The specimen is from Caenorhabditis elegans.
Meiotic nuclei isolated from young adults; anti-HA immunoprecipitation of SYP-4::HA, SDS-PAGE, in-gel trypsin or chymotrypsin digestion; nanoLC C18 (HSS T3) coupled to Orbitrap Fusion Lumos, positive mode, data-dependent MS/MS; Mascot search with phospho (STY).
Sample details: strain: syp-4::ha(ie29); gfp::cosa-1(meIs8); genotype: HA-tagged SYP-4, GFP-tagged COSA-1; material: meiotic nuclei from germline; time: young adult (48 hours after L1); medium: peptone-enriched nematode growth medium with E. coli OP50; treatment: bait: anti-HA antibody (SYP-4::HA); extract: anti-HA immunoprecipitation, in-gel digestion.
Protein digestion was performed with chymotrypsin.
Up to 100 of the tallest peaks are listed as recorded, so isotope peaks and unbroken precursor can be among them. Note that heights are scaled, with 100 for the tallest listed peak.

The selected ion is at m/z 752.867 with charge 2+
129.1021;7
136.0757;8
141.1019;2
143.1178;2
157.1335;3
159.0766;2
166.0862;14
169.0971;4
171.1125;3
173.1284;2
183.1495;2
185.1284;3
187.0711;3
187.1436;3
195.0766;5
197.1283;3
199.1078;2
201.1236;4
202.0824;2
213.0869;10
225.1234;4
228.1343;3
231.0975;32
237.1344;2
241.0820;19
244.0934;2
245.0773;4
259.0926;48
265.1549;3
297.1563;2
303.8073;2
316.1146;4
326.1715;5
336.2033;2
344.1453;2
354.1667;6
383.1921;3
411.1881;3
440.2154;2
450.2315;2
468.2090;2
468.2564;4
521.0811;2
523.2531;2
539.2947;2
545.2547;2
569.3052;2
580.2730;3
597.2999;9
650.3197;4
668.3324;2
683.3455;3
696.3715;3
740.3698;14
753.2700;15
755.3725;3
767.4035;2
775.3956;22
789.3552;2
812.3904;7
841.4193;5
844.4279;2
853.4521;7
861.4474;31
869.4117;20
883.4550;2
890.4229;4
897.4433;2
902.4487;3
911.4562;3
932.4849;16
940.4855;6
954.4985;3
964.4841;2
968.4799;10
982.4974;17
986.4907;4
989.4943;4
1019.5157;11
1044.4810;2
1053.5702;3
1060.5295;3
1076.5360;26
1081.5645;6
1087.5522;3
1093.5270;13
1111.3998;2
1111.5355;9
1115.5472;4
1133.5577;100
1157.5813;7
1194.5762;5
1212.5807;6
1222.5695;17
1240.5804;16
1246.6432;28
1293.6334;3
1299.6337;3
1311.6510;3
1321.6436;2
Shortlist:
  EEIGGSAPRVDEVF | 99%
Chemical formula: C65H101N17O24
Theoretical neutral mass: 1503.7205 Da
Intensity explained: 60%
Backbone bonds with an ion: 10 of 13
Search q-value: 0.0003
Organism: Caenorhabditis elegans
Order taken from the database: P8-R9, V10-D11
Interpreted peaks: 1133.56 y11+ | 259.09 b2+ | 231.10 a2+ | 861.45 y7+ | 1246.64 y12+ | 1076.54 y10+ | 241.08 b2-H2O+ | 1222.57 b12-H2O+ | 932.48 y8+ | 1240.58 b12+ | 166.09 y1+ | 1093.53 b11-H2O+ | 1019.52 y9+ | 1111.54 b11+ | 597.30 internal PRVDE | 354.17 b3-H2O+ | 1212.58 a12+ | 468.26 internal PRVD | 1115.55 y11-H2O+ | 169.10 internal AP | 245.08 internal DE | 265.15 y2+ | 228.13 internal IGG | 171.11 internal IG | 696.37 internal PRVDEV | 411.19 b4-H2O+ | 202.08 internal GGS | 143.12 internal IG-CO | 468.21 b5-H2O+ | 440.22 b9-H2O++ | 344.15 internal VDE | 141.10 internal AP-CO | 1321.64 b13-H2O+ | 159.08 internal SA | 897.44 b9+ | 844.43 y7-NH3+